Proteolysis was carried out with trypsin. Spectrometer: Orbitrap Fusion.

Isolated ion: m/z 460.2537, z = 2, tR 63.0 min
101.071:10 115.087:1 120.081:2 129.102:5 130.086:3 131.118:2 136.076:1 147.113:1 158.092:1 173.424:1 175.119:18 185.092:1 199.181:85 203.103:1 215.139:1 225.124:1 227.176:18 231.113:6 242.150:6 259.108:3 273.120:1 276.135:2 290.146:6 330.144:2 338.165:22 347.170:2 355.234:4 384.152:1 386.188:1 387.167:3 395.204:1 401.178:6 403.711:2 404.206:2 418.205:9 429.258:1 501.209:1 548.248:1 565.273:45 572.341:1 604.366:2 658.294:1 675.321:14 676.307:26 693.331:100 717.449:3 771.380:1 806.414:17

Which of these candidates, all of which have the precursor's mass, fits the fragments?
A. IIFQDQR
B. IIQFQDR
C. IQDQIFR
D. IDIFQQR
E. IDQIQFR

(B)
Series b and y, matched ions: 7 for A, 10 for B, 4 for C, 3 for D and 3 for E.

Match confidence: firm
Identified fragments: 175.119 y1, 290.146 y2, 418.205 y3, 565.273 y4, 693.331 y5, 347.170 y5^2+, 806.414 y6, 403.711 y6^2+, 227.176 b2, 355.234 b3, 158.092 y1-17, 273.120 y2-17, 401.178 y3-17, 548.248 y4-17, 675.321 y5-18, 676.307 y5-17, 338.165 y5-18^2+, 199.181 a2, 242.150 internal-IQ, 276.135 internal-QF, 101.071 imm(Q), 120.081 imm(F)